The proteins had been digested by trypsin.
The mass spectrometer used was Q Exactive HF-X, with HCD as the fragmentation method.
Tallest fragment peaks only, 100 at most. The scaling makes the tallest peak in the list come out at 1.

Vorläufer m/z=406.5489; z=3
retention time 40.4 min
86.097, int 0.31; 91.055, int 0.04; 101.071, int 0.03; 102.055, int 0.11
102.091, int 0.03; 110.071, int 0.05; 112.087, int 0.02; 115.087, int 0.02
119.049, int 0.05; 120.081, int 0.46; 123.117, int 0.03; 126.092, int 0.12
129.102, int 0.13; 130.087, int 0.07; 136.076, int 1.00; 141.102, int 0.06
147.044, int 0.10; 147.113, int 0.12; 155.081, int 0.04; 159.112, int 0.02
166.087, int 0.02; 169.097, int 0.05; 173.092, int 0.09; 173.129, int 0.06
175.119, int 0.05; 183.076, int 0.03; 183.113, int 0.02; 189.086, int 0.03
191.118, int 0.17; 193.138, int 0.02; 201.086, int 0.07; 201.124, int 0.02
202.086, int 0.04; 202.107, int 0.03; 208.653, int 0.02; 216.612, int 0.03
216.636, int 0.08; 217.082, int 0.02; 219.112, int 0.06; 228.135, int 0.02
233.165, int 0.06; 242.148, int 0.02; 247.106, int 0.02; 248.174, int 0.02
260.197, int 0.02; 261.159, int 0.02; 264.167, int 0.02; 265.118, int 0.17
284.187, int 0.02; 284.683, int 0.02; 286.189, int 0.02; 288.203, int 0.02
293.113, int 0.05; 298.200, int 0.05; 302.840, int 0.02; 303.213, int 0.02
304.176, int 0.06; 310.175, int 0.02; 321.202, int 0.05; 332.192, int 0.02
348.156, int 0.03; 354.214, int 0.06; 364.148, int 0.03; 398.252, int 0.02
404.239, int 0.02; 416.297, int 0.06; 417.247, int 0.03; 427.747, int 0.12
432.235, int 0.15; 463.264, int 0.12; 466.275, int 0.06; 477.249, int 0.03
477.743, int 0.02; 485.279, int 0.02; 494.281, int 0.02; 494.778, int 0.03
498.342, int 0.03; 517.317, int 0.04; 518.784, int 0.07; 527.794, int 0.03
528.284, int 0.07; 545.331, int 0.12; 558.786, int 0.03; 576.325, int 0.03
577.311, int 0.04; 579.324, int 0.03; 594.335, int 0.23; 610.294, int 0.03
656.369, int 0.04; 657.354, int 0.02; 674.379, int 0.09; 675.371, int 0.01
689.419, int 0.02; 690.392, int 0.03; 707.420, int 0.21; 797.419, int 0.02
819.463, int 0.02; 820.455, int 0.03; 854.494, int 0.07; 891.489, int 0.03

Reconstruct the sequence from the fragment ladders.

The precursor, m/z 406.5489 with charge state 3+, has neutral mass 1216.625 Da.

Take water plus a proton (19.018) as the start and read the y series from the C-terminus:
y1 147.113: +128.095 = K
y2 310.175: +163.062 = Y
y3 466.275: +156.100 = R
y4 594.335: +128.060 = Q
y5 707.420: +113.085 = L/I
y6 854.494: +147.074 = F
From the last y ion to the intact peptide (MH+): 363.14 = a gap of unknown composition

b-ion series, N-terminus onward, starting at 1.007 (a proton):
b2 293.113: +292.106 = tentatively E + Y, order unknown
b3 364.148: +71.035 = A

Combined: [292.106]AFLQRYK. These steps give only the mass of each gap. L is written for L/I.

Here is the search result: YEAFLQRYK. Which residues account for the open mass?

The gap of 292.106 is YE, calculated 292.106.
Whole peptide: calculated 1216.624 Da, measured 1216.625.

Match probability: 99%
Fragment assignments: 86.097 (L/I immonium); 101.071 (Q immonium); 102.055 (E immonium); 112.087 (R-17 immonium); 120.081 (F immonium); 129.102 (y(1)-18); 130.087 (y(1)-17); 136.076 (Y immonium); 147.113 (y(1)); 173.092 (internal EA-28); 183.076 (internal EA-18); 191.118 (internal AF-28); 201.086 (internal EA); 219.112 (internal AF); 233.165 (internal FL-28); 242.148 (internal LQ); 261.159 (internal FL); 265.118 (a(2)); 293.113 (b(2)); 310.175 (y(2)); 348.156 (internal EAF); 354.214 (y(5)^2); 364.148 (b(3)); 398.252 (internal LQR); 427.747 (y(6)^2); 463.264 (y(7)^2); 466.275 (y(3)); 518.784 (y(8)-18^2); 527.794 (y(8)^2); 576.325 (y(4)-18); 577.311 (y(4)-17); 594.335 (y(4)); 690.392 (y(5)-17); 707.420 (y(5)); 854.494 (y(6))